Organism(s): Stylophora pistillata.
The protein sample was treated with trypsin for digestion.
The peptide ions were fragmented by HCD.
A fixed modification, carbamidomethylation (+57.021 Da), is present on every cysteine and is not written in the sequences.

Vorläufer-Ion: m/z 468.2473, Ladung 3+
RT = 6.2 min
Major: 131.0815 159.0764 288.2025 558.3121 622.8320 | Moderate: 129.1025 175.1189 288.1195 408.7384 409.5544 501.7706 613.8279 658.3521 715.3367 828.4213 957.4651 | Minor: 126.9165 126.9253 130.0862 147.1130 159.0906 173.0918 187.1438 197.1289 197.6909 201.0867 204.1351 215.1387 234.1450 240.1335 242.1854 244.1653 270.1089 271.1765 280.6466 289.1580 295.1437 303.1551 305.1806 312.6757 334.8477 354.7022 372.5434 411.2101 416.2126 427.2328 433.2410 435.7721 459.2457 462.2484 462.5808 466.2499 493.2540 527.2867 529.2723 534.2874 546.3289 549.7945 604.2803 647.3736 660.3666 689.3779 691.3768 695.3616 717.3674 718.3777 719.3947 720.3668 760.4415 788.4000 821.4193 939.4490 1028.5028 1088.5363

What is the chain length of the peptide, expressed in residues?
12 residues.

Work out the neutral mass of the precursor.
Take the m/z, subtract 1.00728, multiply what remains by 3, and you get 1401.720 Da.

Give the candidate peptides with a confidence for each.
SAEIADRKEDLR (confident)

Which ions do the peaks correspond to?
131.08 a2, 159.08 b2, 173.09 int. AE-CO, 175.12 y1, 201.09 int. AE, 270.11 b3-H2O, 271.18 y2-NH3, 288.12 b3, 288.20 y2, 372.54 y9(3+), 408.74 y6(2+), 427.23 b8-H2O(2+), 462.25 precursor-H2O(3+), 462.58 precursor-H2O(3+) iso1, 466.25 y7(2+), 493.25 y8-NH3(2+), 501.77 y8(2+), 529.27 int. DRKE, 549.79 y9-NH3(2+), 558.31 y9(2+), 613.83 y10-H2O(2+), 622.83 y10(2+), 658.35 y11(2+), 660.37 y5